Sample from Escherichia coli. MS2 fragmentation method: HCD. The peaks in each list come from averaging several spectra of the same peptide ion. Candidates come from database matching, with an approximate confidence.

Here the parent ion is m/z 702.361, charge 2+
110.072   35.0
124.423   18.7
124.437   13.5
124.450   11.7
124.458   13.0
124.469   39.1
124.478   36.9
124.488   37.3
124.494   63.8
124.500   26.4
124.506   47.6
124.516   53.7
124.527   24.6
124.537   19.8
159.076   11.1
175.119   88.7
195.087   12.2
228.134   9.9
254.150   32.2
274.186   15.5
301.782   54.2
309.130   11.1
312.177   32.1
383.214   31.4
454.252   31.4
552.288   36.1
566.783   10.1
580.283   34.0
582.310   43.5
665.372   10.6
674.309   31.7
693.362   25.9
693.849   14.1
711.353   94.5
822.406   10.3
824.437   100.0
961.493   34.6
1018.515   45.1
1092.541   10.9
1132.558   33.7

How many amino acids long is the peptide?
A total of 13 residues.

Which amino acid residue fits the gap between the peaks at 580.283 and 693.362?
The gap equals 113.079 and corresponds to leucine or isoleucine (L/I), which has a residue mass of 113.084.

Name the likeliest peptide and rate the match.
ASLNGHLEQAAHR
ID confidence: 99%

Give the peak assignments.
175.119  y1+
312.177  y2+
383.214  y3+
454.252  y4+
582.310  y5+
711.353  y6+
824.437  y7+
961.493  y8+
1018.515  y9+
1132.558  y10+
566.783  y10++
159.076  b2+
580.283  b6+
693.362  b7+
822.406  b8+
1092.541  b11+
254.150  b3-H2O+
552.288  a6+
665.372  a7+
693.849  precursor-NH3++
195.087  int GH
228.134  int LN
309.130  int NGH
110.072  imm. H